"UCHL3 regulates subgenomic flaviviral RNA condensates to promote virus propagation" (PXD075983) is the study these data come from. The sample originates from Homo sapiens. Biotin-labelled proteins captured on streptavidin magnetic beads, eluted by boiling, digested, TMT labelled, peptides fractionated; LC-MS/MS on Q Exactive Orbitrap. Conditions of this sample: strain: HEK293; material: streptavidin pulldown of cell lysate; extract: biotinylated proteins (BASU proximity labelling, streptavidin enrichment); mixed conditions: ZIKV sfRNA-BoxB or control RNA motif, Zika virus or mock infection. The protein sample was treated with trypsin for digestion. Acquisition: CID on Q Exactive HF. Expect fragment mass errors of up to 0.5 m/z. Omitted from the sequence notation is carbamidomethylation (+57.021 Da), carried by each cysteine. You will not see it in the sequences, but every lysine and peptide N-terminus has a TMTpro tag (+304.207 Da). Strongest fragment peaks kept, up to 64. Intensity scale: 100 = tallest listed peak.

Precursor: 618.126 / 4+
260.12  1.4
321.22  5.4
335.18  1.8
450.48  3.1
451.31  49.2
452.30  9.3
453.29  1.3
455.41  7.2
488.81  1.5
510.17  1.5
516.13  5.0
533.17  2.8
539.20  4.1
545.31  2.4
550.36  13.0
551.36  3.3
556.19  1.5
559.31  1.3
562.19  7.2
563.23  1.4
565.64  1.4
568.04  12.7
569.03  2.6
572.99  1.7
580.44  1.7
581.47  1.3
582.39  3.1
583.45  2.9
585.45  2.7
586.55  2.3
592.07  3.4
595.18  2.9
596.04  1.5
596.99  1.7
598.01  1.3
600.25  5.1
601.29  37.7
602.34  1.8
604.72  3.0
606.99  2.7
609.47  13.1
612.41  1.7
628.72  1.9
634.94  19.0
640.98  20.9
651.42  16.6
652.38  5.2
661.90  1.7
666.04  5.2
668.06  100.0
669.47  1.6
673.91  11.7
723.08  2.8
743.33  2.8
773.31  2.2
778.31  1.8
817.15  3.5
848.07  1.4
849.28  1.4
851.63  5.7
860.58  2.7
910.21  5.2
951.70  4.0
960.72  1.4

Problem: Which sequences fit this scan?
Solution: ATKPQPVNTSSVTVK
Conf.: 99%

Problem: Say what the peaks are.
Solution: 451.31 y1; 452.30 y1 13C; 455.41 b3²⁺; 550.36 y2; 551.36 y2 13C; 568.04 b5²⁺; 651.42 y3; 652.38 y3 13C; 666.04 b7²⁺; 668.06 y10²⁺; 723.08 b8²⁺; 817.15 b10²⁺; 860.58 b11²⁺; 910.21 b12²⁺

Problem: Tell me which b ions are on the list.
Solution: b3, b5, b7, b8, b10, b11 and b12.

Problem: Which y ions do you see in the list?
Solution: y1, y2, y3 and y10.